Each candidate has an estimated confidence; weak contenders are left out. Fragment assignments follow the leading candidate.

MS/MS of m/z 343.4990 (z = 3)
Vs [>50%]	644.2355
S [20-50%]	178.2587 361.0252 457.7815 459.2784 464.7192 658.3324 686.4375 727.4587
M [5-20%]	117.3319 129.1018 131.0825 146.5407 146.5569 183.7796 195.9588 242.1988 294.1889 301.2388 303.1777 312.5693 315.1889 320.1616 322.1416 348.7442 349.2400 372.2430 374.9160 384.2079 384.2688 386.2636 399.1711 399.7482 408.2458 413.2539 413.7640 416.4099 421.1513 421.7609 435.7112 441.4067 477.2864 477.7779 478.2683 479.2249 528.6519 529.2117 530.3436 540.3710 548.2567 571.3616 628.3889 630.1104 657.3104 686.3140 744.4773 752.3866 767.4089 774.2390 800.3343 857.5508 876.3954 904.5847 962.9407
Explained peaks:
m/z 767.4089: y6
m/z 384.2079: y6^2
m/z 435.7112: y7^2
m/z 479.2249: y8^2
m/z 386.2636: z3
m/z 529.2117: c5
m/z 644.2355: c6
m/z 800.3343: c7
m/z 464.7192: c8^2
m/z 131.0825: a2
Candidates: {"ASCSYDRKV": "secure"}
Chemical formula: C42H69N13O15S | Mass error: -0.5 ppm | Bond coverage: 7 of 8 | Source protein: Protein SEC13 homolog (SEC13, P55735) | Protein's organism: Homo sapiens | Residues the ladder does not order: S4-Y5

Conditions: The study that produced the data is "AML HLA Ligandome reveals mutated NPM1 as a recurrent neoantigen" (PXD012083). Sampled organism(s): Homo sapiens. Experimental condition: clinical group: acute myeloid leukemia; extract: HLA-bound peptides (immunoprecipitation). Digestion: none; peptides measured without protease treatment. Dissociation method: EThcD.